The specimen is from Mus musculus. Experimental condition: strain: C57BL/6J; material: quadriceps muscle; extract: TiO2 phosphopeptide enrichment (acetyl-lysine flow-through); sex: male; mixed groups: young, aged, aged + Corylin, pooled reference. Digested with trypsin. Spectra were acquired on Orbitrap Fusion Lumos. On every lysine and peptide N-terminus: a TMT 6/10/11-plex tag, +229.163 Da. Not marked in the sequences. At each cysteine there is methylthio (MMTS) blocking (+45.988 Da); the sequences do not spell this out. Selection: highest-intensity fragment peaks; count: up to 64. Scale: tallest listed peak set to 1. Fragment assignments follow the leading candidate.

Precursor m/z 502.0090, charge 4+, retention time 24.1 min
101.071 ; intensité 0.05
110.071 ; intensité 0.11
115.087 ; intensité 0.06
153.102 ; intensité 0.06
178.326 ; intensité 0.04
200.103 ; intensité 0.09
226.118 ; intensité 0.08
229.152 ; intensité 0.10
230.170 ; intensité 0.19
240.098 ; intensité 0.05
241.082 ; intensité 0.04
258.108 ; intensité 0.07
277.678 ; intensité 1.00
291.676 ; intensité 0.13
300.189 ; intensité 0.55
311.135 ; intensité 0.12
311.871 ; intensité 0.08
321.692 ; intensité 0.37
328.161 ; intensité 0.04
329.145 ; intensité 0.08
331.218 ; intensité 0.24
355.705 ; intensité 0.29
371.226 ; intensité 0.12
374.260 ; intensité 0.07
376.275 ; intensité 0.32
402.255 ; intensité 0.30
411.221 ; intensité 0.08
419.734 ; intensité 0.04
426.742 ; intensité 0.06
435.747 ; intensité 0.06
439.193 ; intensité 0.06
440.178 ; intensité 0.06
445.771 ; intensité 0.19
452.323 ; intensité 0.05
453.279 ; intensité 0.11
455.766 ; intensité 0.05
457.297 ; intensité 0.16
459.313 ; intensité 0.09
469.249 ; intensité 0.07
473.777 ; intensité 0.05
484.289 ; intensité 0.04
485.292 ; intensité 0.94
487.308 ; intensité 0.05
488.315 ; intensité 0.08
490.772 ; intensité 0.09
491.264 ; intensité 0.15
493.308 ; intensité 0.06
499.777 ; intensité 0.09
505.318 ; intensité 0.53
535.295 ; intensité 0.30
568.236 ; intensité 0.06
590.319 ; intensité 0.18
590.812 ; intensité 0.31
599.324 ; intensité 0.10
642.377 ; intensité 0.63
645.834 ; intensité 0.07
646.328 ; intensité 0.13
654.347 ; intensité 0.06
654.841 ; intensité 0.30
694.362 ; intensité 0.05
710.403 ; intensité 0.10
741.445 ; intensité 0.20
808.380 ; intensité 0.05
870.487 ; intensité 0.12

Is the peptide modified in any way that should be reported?
Yes, namely phosphorylation on T3.

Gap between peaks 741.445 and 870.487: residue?
Delta = 129.042; match: glutamate (E) (residue mass 129.043).

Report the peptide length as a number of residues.
Peptide length = 13 residues.

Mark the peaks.
imm Q: 101.071
imm H: 110.071
int(QA): 200.103
int(PQ): 226.118
cleaved tag: 230.170
int(QE-H2O): 240.098
int(QE): 258.108
int(AQE-H2O): 311.135
y3^2: 321.692
int(QQA): 328.161
int(AQE): 329.145
b1: 331.218
y4^2: 371.226
a2: 374.260
y1: 376.275
b2: 402.255
y5-H2O^2: 426.742
y5^2: 435.747
b3-H3PO4: 485.292
y2-H2O: 487.308
y6-H2O^2: 490.772
y6-NH3^2: 491.264
y6^2: 499.777
y2: 505.318
y7^2: 535.295
y8-H2O^2: 590.319
y8-NH3^2: 590.812
y8^2: 599.324
y3: 642.377
y9-H2O^2: 654.347
y9-NH3^2: 654.841
b5-H3PO4: 710.403
y4: 741.445
b5: 808.380
y5: 870.487

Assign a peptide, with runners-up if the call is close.
1. TAT(ph)PQQAQEVHEK, probability 99%

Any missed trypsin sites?
It has none.

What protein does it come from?
Triosephosphate isomerase (Tpi1, P17751), residues 176 to 188.